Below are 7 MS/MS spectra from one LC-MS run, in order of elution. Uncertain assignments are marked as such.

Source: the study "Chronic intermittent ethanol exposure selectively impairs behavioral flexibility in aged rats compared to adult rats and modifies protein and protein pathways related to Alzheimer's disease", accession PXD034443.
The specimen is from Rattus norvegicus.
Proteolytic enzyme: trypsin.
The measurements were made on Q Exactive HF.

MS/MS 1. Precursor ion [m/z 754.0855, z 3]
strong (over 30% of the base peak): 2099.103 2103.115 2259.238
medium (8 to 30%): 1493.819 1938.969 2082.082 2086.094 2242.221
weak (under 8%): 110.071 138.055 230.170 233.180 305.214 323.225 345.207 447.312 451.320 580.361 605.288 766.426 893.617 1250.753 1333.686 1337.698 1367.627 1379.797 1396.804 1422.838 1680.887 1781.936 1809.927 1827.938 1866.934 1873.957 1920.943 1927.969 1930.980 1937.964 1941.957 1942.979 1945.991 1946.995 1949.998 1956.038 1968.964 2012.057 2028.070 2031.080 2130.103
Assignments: intact tag (305.214), b2++ (447.312), y1+ (451.320), y2+ (580.361), y4+ (766.426), b2+ (893.617), b5+ (1250.753), y9+ (1367.627), b6+ (1379.797), b9+ (1680.887), a10+ (1781.936), b10+ (1809.927)
ID: (+304.21)-K(+304.21)RPMEEDGEEK(+304.21) - 0.85
Theoretical neutral mass: 2259.2351 Da
Error: -0.2 ppm
Species: Rattus norvegicus
Precursor neutral mass: 2259.235 Da

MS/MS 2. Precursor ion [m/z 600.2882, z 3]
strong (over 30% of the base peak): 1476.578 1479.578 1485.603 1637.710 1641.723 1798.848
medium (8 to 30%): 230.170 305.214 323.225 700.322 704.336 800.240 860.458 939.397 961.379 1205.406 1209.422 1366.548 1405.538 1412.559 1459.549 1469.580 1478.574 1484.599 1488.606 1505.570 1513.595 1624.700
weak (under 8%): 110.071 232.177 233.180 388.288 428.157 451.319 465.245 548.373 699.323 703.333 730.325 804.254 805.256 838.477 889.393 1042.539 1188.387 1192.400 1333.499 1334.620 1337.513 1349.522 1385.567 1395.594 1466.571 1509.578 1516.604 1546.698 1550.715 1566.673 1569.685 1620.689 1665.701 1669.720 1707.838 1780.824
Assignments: no ion series assigned
ID: unassigned
Precursor neutral mass: 1797.843 Da

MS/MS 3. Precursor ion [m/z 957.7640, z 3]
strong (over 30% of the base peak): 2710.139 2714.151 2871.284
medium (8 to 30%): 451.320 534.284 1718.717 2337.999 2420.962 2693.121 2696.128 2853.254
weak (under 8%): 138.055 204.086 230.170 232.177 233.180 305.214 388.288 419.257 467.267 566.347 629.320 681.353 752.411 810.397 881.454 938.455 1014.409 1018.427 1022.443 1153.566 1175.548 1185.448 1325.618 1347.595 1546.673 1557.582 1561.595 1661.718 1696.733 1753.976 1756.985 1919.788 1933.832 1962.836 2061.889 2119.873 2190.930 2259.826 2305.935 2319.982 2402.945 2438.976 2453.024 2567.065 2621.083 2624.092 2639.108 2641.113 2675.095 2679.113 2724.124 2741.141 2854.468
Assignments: intact tag (305.214), b1+ (419.257), y1+ (451.320), b2+ (534.284), y2+ (566.347), b3+ (681.353), y4+ (752.411), b4+ (810.397), y5+ (881.454), b5+ (938.455), y17-H2O++ (1022.443), y8+ (1153.566), y10+ (1347.595), y13+ (1661.718), b13+ (1718.717), b15+ (1919.788), y16+ (1933.832), y17+ (2061.889), b17+ (2119.873), y18+ (2190.930), b19+ (2305.935), y19-H2O+ (2319.982), y19+ (2337.999), b20-H2O+ (2402.945), b20+ (2420.962), y20+ (2453.024), precursor+ (2871.284)
ID: (+304.21)-NDFEQGSQGQEGDSNAEGEDK(+304.21) plus a sodium ion in place of a proton (+21.982 Da), site not determined - 0.90
Species: Rattus norvegicus
Precursor neutral mass: 2870.270 Da

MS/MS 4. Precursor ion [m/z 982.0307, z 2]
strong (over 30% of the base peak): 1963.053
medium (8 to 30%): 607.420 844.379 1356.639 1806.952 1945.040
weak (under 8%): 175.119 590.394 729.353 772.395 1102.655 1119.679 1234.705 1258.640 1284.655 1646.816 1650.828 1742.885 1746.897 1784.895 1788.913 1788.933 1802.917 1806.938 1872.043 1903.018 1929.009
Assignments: y1+ (175.119), y2-NH3+ (590.394), y2+ (607.420), b3+ (729.353), b4+ (844.379), y7-NH3+ (1102.655), y7+ (1119.679), y8+ (1234.705), b9+ (1356.639), b10+ (1788.933), precursor+ (1963.053)
ID: (+304.21)-C(+57.02)LEDNLGIDK(+304.21)R + a sodium ion in place of a proton (+21.982 Da) (site open) - 0.40
Precursor neutral mass: 1962.047 Da

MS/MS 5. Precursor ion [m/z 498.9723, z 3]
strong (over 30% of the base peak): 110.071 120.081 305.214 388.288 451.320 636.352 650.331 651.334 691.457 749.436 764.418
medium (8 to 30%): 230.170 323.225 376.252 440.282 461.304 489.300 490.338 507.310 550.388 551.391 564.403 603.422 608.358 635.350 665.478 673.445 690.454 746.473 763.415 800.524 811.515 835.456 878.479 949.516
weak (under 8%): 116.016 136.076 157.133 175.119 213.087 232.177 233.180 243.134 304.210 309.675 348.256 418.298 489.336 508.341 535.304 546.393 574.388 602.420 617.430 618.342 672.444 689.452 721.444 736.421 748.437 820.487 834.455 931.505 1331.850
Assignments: no ion series assigned
ID: none found
Precursor neutral mass: 1493.895 Da

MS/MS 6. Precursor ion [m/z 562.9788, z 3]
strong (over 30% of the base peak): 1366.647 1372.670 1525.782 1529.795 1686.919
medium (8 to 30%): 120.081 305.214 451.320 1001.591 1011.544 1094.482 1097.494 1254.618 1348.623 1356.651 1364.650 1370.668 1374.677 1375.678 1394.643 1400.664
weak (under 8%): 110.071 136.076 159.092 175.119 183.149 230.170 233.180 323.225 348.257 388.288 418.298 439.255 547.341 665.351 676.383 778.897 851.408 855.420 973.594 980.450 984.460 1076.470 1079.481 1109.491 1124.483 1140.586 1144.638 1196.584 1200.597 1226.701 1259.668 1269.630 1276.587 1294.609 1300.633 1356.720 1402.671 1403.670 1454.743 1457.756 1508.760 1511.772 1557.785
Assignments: imm(F) (120.081), imm(Y) (136.076), intact tag (305.214), b1+ (418.298), y1+ (451.320), b2+ (547.341), b3+ (676.383), y5+ (1011.544), y6+ (1140.586), y7+ (1269.630), precursor+ (1686.919)
ID: (+304.21)-IEEFVYEK(+304.21) with a sodium ion in place of a proton (+21.982 Da) (unlocalised) - 0.30
Precursor neutral mass: 1685.915 Da

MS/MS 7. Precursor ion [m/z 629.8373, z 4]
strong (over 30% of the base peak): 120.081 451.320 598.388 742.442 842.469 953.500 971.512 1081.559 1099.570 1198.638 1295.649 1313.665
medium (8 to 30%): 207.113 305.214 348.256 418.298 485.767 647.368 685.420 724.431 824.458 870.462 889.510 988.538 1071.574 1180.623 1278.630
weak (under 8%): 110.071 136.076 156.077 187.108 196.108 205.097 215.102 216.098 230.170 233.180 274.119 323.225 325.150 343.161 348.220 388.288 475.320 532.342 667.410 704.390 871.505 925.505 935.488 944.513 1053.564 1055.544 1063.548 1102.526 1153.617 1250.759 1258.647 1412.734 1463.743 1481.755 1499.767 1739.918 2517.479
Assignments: imm(F) (120.081), int(VS) (187.108), int(FG) (205.097), int(VD) (215.102), int(SQ) (216.098), intact tag (305.214), int(GSPT(-18.01)) (325.150), int(QVD) (343.161), b1+ (418.298), y1+ (451.320), b2+ (475.320), b3+ (532.342), y2+ (598.388), b4+ (647.368), y3-H2O+ (667.410), y3+ (685.420), b5+ (704.390), y4-H2O+ (724.431), y4+ (742.442), b7-H2O+ (870.462), y5-H2O+ (871.505), y5+ (889.510), y15++ (935.488), b8-H2O+ (953.500), b8+ (971.512), a9+ (1071.574), b9-H2O+ (1081.559), b9+ (1099.570), b10-H2O+ (1180.623), b10+ (1198.638), b11-H2O+ (1295.649), b11+ (1313.665), b12+ (1412.734), b13-H2O+ (1481.755), b13+ (1499.767)
ID: (+304.21)-LGGDGSPT(-18.01)QVDVSQFGSFK(+304.21) - 0.45 / (+304.21)-LGGDGS(-18.01)PTQVDVSQFGSFK(+304.21) - 0.45
Species: Rattus norvegicus
Precursor neutral mass: 2515.320 Da